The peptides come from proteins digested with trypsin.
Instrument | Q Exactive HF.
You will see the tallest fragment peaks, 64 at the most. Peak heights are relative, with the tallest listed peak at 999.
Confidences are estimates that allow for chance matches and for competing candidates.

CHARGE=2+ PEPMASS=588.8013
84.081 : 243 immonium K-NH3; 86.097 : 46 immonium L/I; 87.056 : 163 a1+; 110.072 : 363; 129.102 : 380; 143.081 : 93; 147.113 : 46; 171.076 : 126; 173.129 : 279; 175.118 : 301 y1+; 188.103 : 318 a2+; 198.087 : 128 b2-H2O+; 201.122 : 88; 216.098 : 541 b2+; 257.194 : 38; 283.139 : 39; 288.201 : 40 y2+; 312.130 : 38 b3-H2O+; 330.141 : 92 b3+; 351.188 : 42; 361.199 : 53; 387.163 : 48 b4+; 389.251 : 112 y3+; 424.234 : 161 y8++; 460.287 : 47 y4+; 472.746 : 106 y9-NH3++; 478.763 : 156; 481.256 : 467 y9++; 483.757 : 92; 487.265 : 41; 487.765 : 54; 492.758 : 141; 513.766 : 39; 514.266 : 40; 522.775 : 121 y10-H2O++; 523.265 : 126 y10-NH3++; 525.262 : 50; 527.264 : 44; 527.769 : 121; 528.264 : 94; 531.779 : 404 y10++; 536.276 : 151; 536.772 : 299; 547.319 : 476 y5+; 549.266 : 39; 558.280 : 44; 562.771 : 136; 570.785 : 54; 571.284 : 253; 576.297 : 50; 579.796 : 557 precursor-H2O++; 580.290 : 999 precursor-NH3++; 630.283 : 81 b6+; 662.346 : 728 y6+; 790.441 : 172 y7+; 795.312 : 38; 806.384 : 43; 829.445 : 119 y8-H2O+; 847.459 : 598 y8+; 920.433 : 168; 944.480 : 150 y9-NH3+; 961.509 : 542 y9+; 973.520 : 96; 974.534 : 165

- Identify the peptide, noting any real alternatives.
  NTNGKDSATLR
Reliability: 99%

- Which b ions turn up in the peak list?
  b2, b3, b4 and b6.

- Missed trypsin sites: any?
  Cleavage was missed after K5, for a total of 1.

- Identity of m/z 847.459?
  At m/z 847.459 the ion is y8+, which denotes the last 8 residues (GKDSATLR), charge 1+.